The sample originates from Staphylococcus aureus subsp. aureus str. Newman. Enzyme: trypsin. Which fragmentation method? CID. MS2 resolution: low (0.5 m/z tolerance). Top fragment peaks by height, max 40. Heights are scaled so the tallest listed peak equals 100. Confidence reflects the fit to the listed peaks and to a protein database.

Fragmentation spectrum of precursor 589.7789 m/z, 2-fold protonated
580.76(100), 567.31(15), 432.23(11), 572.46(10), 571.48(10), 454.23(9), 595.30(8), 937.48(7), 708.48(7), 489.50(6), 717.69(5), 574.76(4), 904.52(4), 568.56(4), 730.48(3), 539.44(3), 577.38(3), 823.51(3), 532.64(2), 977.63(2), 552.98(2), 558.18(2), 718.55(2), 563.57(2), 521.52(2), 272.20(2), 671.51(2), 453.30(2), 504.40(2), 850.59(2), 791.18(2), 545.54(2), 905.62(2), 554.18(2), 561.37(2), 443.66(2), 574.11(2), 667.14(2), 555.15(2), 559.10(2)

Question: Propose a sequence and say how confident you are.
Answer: QLNDLYC(cam)SR(+10)
Match probability: 99%

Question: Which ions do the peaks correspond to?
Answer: 272.20 -> y2+, 432.23 -> y3+, 595.30 -> y4+, 708.48 -> y5+, 823.51 -> y6+, 937.48 -> y7+, 577.38 -> y4-H2O+, 453.30 -> b4-H2O+, 454.23 -> b4-NH3+, 567.31 -> b5-NH3+, 730.48 -> b6-NH3+, 580.76 -> precursor-H2O++